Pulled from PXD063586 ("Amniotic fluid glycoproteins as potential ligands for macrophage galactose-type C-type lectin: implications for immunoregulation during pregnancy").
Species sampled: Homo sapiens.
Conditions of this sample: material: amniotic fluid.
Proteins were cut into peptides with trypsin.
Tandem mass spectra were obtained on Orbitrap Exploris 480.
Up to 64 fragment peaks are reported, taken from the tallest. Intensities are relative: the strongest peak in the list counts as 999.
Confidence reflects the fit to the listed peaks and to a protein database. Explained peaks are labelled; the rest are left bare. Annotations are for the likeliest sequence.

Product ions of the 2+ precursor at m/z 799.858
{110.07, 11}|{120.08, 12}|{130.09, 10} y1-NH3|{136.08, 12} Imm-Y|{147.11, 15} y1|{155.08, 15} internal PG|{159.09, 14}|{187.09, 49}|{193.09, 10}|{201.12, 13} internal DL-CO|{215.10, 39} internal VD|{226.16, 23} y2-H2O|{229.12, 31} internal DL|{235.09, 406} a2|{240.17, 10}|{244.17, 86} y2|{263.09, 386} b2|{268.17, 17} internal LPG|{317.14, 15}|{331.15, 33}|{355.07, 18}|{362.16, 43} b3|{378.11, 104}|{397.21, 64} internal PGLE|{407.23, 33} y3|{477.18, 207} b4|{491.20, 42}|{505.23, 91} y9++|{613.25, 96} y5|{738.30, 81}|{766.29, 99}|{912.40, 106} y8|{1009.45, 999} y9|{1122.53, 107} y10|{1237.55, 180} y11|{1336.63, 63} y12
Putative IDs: {"C(+45.99)LVDLPGLEGC(+45.99)YPK": "99%"}
Theoretical neutral mass: 1597.7013 Da
Backbone bonds with an ion: 9 of 13
Protein: Mucin-5B (MUC5B, Q9HC84)
Taxon: Homo sapiens
Measured neutral mass: 1597.701 Da
Cleavage: one end was not made by the enzyme